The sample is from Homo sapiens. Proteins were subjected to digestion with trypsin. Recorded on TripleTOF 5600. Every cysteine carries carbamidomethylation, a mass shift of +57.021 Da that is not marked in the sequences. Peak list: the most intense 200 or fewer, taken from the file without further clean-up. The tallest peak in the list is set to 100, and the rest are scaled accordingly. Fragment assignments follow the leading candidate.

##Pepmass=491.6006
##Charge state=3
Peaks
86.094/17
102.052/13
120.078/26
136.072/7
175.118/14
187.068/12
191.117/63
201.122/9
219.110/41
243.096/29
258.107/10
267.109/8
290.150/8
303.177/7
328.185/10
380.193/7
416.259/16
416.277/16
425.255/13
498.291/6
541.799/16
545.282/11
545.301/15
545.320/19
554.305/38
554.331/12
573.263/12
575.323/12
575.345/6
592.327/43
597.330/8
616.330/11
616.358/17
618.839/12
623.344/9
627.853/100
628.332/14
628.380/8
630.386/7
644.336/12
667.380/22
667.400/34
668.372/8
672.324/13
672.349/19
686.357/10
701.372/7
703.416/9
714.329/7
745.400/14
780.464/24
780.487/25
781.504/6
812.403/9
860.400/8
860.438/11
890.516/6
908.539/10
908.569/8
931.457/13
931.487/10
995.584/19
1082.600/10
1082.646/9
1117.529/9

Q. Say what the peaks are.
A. {"86.094": "Imm-L/I", "120.078": "Imm-F", "175.118": "y1", "191.117": "a2", "219.110": "b2", "267.109": "EH internal", "290.150": "b3", "380.193": "IEH internal", "425.255": "y3", "498.291": "y8++", "541.799": "y9++", "554.305": "y4", "592.327": "y10++", "618.839": "y11-H2O++", "627.853": "y11++", "667.380": "y5", "701.372": "y12++", "780.464": "y6", "890.516": "y7-H2O", "908.539": "y7", "1082.600": "y9"}

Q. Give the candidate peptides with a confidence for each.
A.
- AFATSSQLIEHIR (almost certain, 99%)

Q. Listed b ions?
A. b2 and b3.

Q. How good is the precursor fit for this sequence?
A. Taking 491.6001 as the calculated m/z, the error equals +1.1 ppm.

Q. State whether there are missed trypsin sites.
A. None.